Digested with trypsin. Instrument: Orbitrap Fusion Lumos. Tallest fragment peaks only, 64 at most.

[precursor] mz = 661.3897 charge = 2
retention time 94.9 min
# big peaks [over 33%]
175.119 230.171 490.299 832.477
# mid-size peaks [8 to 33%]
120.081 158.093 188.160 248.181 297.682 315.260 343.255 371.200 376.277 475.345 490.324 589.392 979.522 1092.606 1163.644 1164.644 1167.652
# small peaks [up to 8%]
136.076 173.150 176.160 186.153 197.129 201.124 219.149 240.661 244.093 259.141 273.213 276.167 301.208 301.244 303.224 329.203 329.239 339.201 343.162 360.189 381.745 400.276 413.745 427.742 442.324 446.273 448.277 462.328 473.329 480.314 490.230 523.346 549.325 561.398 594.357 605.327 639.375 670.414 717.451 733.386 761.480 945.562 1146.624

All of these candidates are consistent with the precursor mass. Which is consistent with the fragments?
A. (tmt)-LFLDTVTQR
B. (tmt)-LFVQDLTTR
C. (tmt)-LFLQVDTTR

The answer is B, (tmt)-LFVQDLTTR. b and y ions matched to peaks: 5 for A, 12 for B and 7 for C.

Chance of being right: 99%
Assigned peaks:
ion	m/z
Imm-F	120.08
y1-NH3	158.09
y1	175.12
tag ion	230.17
y2-NH3	259.14
y2	276.17
a1	315.26
int VQD	343.16
b1	343.26
y3-NH3	360.19
a2	462.33
int FVQD	490.23
y4	490.30
b2	490.32
a3	561.40
b3	589.39
y5	605.33
b4	717.45
y6	733.39
b5	832.48
b6	945.56
y8	979.52